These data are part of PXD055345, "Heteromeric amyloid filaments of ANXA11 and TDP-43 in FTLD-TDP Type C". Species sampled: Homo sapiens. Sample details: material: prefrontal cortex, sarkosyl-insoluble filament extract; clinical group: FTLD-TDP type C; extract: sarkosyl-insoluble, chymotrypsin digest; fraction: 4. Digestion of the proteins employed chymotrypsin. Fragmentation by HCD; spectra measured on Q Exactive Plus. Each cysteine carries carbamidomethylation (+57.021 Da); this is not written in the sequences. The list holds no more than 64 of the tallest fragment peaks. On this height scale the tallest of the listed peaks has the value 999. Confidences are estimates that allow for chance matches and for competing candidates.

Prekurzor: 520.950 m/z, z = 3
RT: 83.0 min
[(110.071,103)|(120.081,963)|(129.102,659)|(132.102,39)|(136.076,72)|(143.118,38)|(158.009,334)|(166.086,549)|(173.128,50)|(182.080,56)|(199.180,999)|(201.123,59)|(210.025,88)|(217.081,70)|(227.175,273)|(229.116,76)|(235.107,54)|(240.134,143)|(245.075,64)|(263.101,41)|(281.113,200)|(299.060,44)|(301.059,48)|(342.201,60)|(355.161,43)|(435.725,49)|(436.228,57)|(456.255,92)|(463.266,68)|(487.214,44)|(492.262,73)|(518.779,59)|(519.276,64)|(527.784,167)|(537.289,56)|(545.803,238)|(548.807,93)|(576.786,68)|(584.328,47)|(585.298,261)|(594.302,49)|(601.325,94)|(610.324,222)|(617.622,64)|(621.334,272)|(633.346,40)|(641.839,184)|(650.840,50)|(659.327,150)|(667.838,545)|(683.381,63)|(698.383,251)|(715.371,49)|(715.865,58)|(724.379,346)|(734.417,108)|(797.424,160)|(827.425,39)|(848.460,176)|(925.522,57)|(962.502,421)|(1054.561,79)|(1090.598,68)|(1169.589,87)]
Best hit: LLDEKNNIRIADF
Match confidence: 0.99
Modified residues: none; Elemental formula: C69H113N19O22; Theoretical neutral mass: 1559.8308 Da; Bond coverage: 11 of 12; Measured neutral mass: 1559.828 Da; Stretches of unproven order: I10-A11
Identified fragments: 120.081 F immonium, 166.086 y1, 199.180 a2, 201.123 internal LD-CO, 217.081 internal DE-CO, 227.175 b2, 229.116 internal LD, 245.075 internal DE, 263.101 y2-H2O, 281.113 y2, 342.201 b3, 456.255 internal RIAD, 487.214 internal DEKN, 537.289 y9-NH3++, 545.803 y9++, 548.807 b9++, 610.324 y10++, 621.334 y5, 659.327 y11-NH3++, 667.838 y11++, 698.383 b12++, 715.371 y12-H2O++, 715.865 y12-NH3++, 724.379 y12++, 734.417 y6, 827.425 b7, 848.460 y7, 962.502 y8, 1090.598 y9